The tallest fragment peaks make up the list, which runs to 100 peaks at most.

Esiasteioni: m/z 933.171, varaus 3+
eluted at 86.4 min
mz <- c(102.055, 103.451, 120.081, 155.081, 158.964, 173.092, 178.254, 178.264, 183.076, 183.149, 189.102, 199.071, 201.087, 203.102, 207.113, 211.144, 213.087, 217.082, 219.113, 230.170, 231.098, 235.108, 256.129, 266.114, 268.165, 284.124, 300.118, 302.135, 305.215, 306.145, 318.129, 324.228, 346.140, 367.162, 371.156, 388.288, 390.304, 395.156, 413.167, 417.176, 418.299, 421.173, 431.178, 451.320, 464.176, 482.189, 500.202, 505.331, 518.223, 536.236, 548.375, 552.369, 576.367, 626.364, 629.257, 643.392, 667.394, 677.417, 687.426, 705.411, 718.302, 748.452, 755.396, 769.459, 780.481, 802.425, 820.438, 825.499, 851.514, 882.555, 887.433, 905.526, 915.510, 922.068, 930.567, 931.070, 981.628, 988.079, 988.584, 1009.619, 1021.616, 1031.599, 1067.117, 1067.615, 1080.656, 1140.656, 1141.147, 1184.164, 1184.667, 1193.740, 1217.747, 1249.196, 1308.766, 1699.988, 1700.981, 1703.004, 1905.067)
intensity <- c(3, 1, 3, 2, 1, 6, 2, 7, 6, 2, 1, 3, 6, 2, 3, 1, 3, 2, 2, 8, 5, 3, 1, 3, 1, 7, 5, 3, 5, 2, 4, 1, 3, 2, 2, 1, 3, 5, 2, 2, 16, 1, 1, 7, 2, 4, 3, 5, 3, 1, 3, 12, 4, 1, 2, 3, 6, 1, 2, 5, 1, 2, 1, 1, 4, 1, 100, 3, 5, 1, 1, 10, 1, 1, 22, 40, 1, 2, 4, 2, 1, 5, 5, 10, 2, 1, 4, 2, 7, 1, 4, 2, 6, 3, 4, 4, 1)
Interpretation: EATESFASDPILYRPVAVALDTK[TMTpro], 99%
Cleavages seen: 17 of 22
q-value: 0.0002
Species: Mus musculus
Measured neutral mass: 2796.491 Da
Peaks accounted for: 102.055 is a1; 120.081 is F immonium; 173.092 is a2; 183.076 is b2-H2O; 201.087 is b2; 268.165 is internal PVA; 284.124 is b3-H2O; 300.118 is internal SDP; 302.135 is b3; 305.215 is cleaved tag; 306.145 is internal SFA; 318.129 is internal TES; 324.228 is internal PIL; 371.156 is internal ASDP; 413.167 is b4-H2O; 421.173 is internal FASD; 431.178 is b4; 451.320 is y1; 500.202 is b5-H2O; 552.369 is y2; 643.392 is internal PILYR; 667.394 is y3; 687.426 is y10^2; 718.302 is b7-H2O; 780.481 is y4; 825.499 is y12^2; 851.514 is y5; 930.567 is y14^2; 931.070 is y14^2 isotope; 988.079 is y15^2; 988.584 is y15^2 isotope; 1021.616 is y7; 1031.599 is y16^2; 1067.117 is y17^2; 1067.615 is y17^2 isotope; 1140.656 is y18^2; 1184.164 is y19^2; 1217.747 is y9

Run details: Taxonomy: Mus musculus. Sample conditions: material: heart. Proteolysis was carried out with trypsin. Tandem mass spectra were obtained on Orbitrap Fusion Lumos by means of HCD fragmentation.